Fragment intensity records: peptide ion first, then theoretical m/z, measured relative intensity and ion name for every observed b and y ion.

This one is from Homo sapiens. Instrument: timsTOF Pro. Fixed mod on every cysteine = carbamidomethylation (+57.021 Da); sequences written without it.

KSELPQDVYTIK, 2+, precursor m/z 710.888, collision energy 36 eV
1274.6627|32 (b11);1161.5786|9 (b10);1076.5986|70 (y9);1060.5310|38 (b9);963.5146|71 (y8);897.4677|21 (b8);798.3992|50 (b7);738.4033|82 (y6);
623.3763|68 (y5);524.3079|50 (y4);458.2609|100 (b4);361.2445|83 (y3);345.1768|44 (b3);260.1969|85 (y2);216.1343|73 (b2)

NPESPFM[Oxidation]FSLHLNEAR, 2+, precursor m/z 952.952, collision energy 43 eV
1693.8003|24 (y14);1477.7256|46 (y12);1380.6729|19 (y11);1233.6045|30 (y10);1086.5691|53 (y9);1053.4346|12 (b9);939.5007|52 (y8);852.4686|18 (y7);
819.3342|26 (b7);739.3846|51 (y6);672.2988|11 (b6);602.3256|61 (y5);525.2303|8 (b5);489.2416|41 (y4);428.1776|100 (b4);375.1987|44 (y3);
341.1456|55 (b3);246.1561|44 (y2)

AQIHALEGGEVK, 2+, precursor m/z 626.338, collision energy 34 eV
1105.5636|50 (b11);1052.5735|29 (y10);1006.4952|42 (b10);939.4894|31 (y9);802.4305|15 (y8);763.4097|26 (b7);731.3934|21 (y7);634.3671|47 (b6);
618.3093|28 (y6);521.2831|54 (b5);489.2668|100 (y5);450.2459|59 (b4);432.2453|40 (y4);246.1812|32 (y2)

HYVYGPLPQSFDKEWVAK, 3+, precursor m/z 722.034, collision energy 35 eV
1601.8323|24 (y14);1334.6740|22 (y11);1289.6313|18 (b11);1237.6212|24 (y10);1142.5629|47 (b10);1109.5626|25 (y9);1055.5309|18 (b9);1022.5306|16 (y8);
1014.0173|37 (y17²⁺);1009.4940|33 (b17²⁺);973.9754|44 (b16²⁺);932.4856|26 (y16²⁺);927.4723|15 (b8);924.4412|32 (b15²⁺);882.9514|60 (y15²⁺);875.4622|45 (y7);
831.4016|25 (b14²⁺);830.4196|57 (b7);801.4197|41 (y14²⁺);772.9090|31 (y13²⁺);760.4352|10 (y6);724.3826|37 (y12²⁺);717.3355|19 (b6);667.8406|72 (y11²⁺);
632.3402|28 (y5);620.2827|72 (b5);619.3142|22 (y10²⁺);571.7851|22 (b10²⁺);563.2612|51 (b4);555.2849|25 (y9²⁺);511.7689|43 (y8²⁺);503.2976|14 (y4);
438.2347|30 (y7²⁺);415.7134|42 (b7²⁺);400.1979|93 (b3);359.1714|48 (b6²⁺);317.2183|10 (y3);301.1295|100 (b2);218.1499|40 (y2)